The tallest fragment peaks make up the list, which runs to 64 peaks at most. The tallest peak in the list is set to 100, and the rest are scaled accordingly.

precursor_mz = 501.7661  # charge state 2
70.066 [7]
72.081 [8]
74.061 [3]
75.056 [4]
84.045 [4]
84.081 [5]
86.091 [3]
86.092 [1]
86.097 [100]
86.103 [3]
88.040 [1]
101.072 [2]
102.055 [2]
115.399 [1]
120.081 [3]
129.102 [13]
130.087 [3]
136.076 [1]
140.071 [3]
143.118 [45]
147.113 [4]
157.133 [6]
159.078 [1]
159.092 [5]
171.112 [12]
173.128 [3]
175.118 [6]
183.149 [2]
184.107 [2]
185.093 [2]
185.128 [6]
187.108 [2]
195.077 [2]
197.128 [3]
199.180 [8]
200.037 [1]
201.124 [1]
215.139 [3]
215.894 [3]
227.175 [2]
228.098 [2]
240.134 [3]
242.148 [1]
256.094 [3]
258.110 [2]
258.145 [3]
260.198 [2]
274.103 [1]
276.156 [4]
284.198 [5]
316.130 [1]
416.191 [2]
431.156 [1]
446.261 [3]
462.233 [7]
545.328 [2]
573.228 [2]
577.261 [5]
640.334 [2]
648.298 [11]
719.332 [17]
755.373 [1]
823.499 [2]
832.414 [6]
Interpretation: GIIAADWEK
ID confidence: 99%
Modifications: none; Elemental formula: C46H71N11O14; Calculated monoisotopic mass: 1001.5182 Da; Precursor error: -0.5 ppm; Backbone bonds with an ion: 7 of 8; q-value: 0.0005; Observed mass: 1001.518 Da
Peak labels: 84.045 is imm E-H2O; 84.081 is imm K-NH3; 86.097 is imm L/I; 88.040 is imm D; 102.055 is imm E; 129.102 is y1-H2O; 130.087 is y1-NH3; 143.118 is a2; 147.113 is y1; 157.133 is internal IA-CO; 159.092 is imm W; 171.112 is b2; 185.128 is internal IA; 199.180 is internal II-CO; 227.175 is internal II; 258.110 is internal AAD; 258.145 is y2-H2O; 276.156 is y2; 284.198 is b3; 316.130 is internal WE; 431.156 is internal DWE; 462.233 is y3; 577.261 is y4; 648.298 is y5; 719.332 is y6; 832.414 is y7

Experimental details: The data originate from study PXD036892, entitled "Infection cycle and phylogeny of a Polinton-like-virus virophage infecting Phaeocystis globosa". Conditions of this sample: method: Q Exactive HF. The peptides come from proteins digested with trypsin. Note that fragmentation was by HCD.